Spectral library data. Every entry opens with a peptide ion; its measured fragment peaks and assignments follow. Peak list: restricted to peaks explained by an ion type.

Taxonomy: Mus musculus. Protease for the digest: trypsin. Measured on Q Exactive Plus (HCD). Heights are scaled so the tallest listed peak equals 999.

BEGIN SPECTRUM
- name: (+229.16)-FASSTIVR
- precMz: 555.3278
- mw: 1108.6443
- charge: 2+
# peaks
112.09	65 (immonium R-NH3);
120.08	49 (immonium F);
157.11	21 (y1-H2O);
158.09	192 (y1-NH3);
175.12	999 (y1);
213.16	19 (IV internal);
230.17	691 (tag ion);
257.16	202 (y2-NH3);
274.19	78 (y2);
349.24	130 (a1);
377.24	180 (b1);
420.28	20 (a2);
448.27	103 (b2);
535.31	80 (b3);
546.32	51 (precursor-H2O^2+);
594.34	22 (a4);
604.33	70 (b4-H2O);
622.34	178 (b4);
662.38	82 (y6);
695.39	92 (a5);
705.37	215 (b5-H2O);
715.41	20 (y7-H2O);
723.38	491 (b5);
733.42	210 (y7);
808.47	25 (a6);
818.46	73 (b6-H2O);
836.47	184 (b6)
END SPECTRUM
Assignment confidence: 99%